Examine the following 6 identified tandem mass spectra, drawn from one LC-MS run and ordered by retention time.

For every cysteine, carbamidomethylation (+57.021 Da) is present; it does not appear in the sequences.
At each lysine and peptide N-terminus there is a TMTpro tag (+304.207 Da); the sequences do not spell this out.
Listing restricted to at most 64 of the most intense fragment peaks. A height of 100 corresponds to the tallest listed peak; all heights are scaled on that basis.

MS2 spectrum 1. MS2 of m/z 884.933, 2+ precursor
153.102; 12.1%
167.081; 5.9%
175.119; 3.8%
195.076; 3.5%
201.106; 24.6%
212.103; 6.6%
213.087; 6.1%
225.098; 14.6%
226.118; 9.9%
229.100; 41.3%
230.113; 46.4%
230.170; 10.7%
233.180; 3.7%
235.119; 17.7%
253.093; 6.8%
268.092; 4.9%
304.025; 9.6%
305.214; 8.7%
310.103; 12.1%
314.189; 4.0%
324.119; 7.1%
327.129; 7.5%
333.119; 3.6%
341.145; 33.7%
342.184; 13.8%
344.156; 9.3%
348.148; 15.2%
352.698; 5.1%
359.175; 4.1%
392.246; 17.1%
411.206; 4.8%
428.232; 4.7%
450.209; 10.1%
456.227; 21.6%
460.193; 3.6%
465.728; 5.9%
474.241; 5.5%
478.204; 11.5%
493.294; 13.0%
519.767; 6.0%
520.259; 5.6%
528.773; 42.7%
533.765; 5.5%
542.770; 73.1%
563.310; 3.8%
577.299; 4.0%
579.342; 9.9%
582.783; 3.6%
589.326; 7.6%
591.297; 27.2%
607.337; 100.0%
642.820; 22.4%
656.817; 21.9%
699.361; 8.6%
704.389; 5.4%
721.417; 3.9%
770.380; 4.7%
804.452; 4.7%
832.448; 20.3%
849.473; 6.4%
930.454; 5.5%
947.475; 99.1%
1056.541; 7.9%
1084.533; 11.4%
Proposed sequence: STNPQDHPMINPN
How sure: 0.99
Theoretical neutral mass: 1767.8535 Da
Fragment assignments: internal-PM-CO 201.106 | y2-H2O 212.103 | y2-NH3 213.087 | internal-DH-CO 225.098 | internal-PQ 226.118 | internal-PM 229.100 | y2 230.113 | internal-HP 235.119 | internal-DH 253.093 | intact tag 305.214 | y3-NH3 327.129 | internal-PQD 341.145 | internal-PMI 342.184 | y3 344.156 | internal-MIN 359.175 | b1 392.246 | internal-PMIN 456.227 | internal-PQDH 478.204 | b2 493.294 | b7-H2O^2 533.765 | b7^2 542.770 | a3 579.342 | b8-NH3^2 582.783 | b3-H2O 589.326 | b8^2 591.297 | b3 607.337 | b9^2 656.817 | b4 704.389 | b11^2 770.380 | a5 804.452 | b5 832.448 | b6-NH3 930.454 | b6 947.475 | a7 1056.541 | b7 1084.533

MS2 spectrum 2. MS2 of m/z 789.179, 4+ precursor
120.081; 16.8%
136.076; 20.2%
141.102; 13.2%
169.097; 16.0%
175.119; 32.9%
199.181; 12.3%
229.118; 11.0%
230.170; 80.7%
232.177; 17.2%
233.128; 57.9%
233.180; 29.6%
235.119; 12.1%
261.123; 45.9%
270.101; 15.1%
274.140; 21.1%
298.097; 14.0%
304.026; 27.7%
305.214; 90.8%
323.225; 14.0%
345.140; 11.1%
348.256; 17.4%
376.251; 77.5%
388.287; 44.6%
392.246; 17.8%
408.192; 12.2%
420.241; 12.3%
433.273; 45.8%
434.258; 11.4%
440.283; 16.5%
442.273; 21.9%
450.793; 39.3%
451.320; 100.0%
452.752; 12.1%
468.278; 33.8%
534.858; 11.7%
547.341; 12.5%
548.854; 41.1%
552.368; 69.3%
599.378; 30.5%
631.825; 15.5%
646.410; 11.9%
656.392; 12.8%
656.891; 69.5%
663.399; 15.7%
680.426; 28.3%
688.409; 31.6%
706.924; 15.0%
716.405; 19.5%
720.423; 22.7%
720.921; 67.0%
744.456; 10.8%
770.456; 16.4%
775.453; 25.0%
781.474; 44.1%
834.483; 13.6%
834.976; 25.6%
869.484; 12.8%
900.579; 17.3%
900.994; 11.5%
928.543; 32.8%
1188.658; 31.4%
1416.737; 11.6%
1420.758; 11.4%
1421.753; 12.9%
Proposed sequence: YKPVTN(deam)QVECHPYFTQTK
How sure: 0.95
Theoretical neutral mass: 3152.6786 Da
Fragment assignments: imm F 120.081 | imm Y 136.076 | internal-VE 229.118 | internal-PY-CO 233.128 | internal-HP 235.119 | internal-PY 261.123 | internal-CH-CO 270.101 | internal-CH 298.097 | intact tag 305.214 | internal-TN(deam)Q 345.140 | internal-PYF 408.192 | a1 440.283 | b2^2 450.793 | y1 451.320 | b1 468.278 | b4^2 548.854 | y2 552.368 | b5^2 599.378 | b6^2 656.891 | y3-NH3 663.399 | y3 680.426 | b7^2 720.921 | b8^2 770.456 | y4 781.474 | b9^2 834.976 | b2 900.579 | y5 928.543 | y7 1188.658

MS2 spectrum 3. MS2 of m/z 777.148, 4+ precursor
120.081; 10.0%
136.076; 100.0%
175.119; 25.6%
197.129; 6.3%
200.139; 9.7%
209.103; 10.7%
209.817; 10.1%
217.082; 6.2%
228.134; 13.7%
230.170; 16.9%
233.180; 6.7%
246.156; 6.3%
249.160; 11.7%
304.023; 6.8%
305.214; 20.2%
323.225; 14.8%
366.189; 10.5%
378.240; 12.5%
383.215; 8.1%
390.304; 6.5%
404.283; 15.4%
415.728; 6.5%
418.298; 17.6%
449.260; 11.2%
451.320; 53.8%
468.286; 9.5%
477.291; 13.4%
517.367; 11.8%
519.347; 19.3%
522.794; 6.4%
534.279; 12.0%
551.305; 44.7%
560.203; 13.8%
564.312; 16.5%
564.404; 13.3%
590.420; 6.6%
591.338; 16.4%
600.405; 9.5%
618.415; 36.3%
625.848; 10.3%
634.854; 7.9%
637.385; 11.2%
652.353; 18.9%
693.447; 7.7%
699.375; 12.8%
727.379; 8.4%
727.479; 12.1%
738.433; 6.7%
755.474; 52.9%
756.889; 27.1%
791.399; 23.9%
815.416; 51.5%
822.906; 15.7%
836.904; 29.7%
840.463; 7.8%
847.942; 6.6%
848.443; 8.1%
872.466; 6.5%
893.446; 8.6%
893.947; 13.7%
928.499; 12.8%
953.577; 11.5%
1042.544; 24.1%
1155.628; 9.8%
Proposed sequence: LTVHPTPMSEDCLYLNIYTPAHAR isolated at M+2
How sure: 0.99
Theoretical neutral mass: 3102.5592 Da
Fragment assignments: imm Y 136.076 | y1 175.119 | internal-LN-CO 200.139 | internal-AH 209.103 | internal-SE 217.082 | internal-LN 228.134 | y2 246.156 | intact tag 305.214 | y3-NH3 366.189 | b4^2 378.240 | y3 383.215 | a1 390.304 | b1 418.298 | b6-H2O^2 468.286 | b6^2 477.291 | b2 519.347 | y5-NH3 534.279 | y5 551.305 | internal-PMSED 560.203 | a3 590.420 | b8^2 591.338 | b3-H2O 600.405 | b3 618.415 | b9-H2O^2 625.848 | b9^2 634.854 | y6 652.353 | b10^2 699.375 | a4 727.479 | b4 755.474 | b11^2 756.889 | y7 815.416 | b12^2 836.904 | b13^2 893.446 | b13^2 13C 893.947 | y8 928.499 | b6 953.577 | y9 1042.544 | y10 1155.628

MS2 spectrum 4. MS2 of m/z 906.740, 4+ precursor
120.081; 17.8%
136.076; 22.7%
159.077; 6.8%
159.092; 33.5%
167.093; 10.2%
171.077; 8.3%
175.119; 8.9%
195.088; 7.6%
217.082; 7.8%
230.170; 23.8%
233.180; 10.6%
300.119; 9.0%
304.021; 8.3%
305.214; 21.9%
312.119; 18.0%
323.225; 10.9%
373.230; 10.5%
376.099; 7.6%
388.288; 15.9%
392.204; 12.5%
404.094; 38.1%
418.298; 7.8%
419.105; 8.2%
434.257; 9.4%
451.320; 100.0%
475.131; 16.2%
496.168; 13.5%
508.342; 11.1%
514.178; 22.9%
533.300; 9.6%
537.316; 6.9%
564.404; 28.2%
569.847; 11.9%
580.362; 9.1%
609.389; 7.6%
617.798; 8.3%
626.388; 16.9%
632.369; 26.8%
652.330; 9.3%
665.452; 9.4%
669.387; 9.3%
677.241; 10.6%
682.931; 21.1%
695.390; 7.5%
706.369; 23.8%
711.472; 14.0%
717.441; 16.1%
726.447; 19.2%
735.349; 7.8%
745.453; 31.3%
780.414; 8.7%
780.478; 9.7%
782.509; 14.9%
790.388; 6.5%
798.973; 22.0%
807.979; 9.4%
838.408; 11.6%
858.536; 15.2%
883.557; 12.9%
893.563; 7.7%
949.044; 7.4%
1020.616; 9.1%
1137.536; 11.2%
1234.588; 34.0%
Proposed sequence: KNWTLLSYPGAGHLIEPPYSPLCSASR isolated at M+1
How sure: 0.90
Theoretical neutral mass: 3621.9263 Da
Fragment assignments: imm Y 136.076 | imm W 159.092 | y1 175.119 | intact tag 305.214 | b4^2 569.847 | y11^2 617.798 | b5^2 626.388 | b6^2 682.931 | b7-H2O^2 717.441 | b7^2 726.447 | y7 790.388 | b8-H2O^2 798.973 | b8^2 807.979 | b12^2 949.044 | b3-NH3 1020.616 | y10 1137.536 | y11 1234.588

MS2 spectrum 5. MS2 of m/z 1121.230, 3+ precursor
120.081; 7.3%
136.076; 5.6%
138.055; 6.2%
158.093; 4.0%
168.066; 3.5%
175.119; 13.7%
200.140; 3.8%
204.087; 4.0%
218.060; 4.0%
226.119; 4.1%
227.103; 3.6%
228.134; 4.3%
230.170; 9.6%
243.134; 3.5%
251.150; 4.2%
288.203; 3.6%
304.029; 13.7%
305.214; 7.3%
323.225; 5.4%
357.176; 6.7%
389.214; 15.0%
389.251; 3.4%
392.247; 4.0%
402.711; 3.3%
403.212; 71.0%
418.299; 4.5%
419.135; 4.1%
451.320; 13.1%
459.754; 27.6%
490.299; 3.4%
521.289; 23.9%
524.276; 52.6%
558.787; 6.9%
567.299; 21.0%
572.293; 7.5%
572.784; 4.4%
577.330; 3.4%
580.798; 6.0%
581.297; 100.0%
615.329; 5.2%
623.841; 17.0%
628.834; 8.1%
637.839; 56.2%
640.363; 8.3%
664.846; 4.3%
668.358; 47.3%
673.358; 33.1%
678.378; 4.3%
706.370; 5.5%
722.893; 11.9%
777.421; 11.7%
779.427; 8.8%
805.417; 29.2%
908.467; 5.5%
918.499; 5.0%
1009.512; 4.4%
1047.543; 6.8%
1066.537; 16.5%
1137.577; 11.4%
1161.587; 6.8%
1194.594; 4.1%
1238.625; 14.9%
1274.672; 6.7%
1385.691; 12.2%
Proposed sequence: SEFHLENLAVCGSNLFTAGTETTSTTLR isolated at M+1
How sure: 0.99
Theoretical neutral mass: 3359.6628 Da
Fragment assignments: imm F 120.081 | y1-NH3 158.093 | y1 175.119 | internal-NL-CO 200.140 | internal-CG 218.060 | internal-NL 228.134 | internal-LE 243.134 | internal-HL 251.150 | y2 288.203 | intact tag 305.214 | internal-LEN 357.176 | y3 389.251 | b1 392.247 | b4^2 403.212 | internal-CGSN 419.135 | b5^2 459.754 | y4 490.299 | b2 521.289 | b6^2 524.276 | b7-H2O^2 572.293 | b7-NH3^2 572.784 | y5 577.330 | b7^2 581.297 | b8-H2O^2 628.834 | b8^2 637.839 | a3 640.363 | b9-NH3^2 664.846 | b3 668.358 | b9^2 673.358 | y6 678.378 | b10^2 722.893 | a4 777.421 | y7 779.427 | b4 805.417 | y8 908.467 | b5 918.499 | y9 1009.512 | b6 1047.543 | y10 1066.537 | y11 1137.577 | b7 1161.587 | y12 1238.625 | b8 1274.672 | y13 1385.691

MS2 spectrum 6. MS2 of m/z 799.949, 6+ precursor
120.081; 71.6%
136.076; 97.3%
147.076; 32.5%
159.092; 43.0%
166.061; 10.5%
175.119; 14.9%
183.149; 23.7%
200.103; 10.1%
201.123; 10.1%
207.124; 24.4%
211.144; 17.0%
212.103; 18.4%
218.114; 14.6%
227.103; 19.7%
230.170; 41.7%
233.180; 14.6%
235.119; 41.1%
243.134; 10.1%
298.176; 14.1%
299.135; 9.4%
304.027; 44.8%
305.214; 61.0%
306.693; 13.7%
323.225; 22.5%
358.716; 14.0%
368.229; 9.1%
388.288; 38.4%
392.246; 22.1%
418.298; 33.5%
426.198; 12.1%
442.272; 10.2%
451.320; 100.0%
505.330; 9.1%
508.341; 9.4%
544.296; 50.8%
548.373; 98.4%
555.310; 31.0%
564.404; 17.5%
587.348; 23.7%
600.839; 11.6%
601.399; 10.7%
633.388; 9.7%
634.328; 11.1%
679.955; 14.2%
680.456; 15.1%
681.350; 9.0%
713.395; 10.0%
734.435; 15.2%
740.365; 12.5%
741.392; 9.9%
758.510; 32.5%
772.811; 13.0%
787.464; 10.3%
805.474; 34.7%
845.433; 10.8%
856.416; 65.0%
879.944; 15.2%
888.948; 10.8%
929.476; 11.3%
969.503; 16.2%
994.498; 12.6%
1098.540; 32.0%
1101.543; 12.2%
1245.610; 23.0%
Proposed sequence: SYWDLEFPHPISPNVDYIGGLHCKPAKPLPK isolated at M+2
How sure: 0.99
Theoretical neutral mass: 4791.6357 Da
Fragment assignments: imm F 120.081 | imm Y 136.076 | imm W 159.092 | internal-PI-CO 183.149 | internal-IS 201.123 | internal-PH-CO 207.124 | internal-PI 211.144 | internal-PN 212.103 | internal-PH 235.119 | internal-LE 243.134 | internal-PIS 298.176 | internal-SPN 299.135 | intact tag 305.214 | b1 392.246 | internal-PNVD 426.198 | y1 451.320 | y2 548.373 | b2 555.310 | internal-KPA 601.399 | y7^2 679.955 | y7^2 13C 680.456 | a3 713.395 | b9^2 740.365 | b3 741.392 | y4 758.510 | b11^2 845.433 | b4 856.416 | b12-H2O^2 879.944 | b12^2 888.948 | b5 969.503 | b14^2 994.498 | b6 1098.540 | b16^2 1101.543 | b7 1245.610

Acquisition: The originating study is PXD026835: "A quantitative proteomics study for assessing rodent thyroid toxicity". Species: Rattus norvegicus. Conditions of this sample: strain: Wistar (RjHan:WI), male; material: liver; fraction: 2. Protease: trypsin. Instrument used: Q Exactive HF. Fragmentation used: HCD.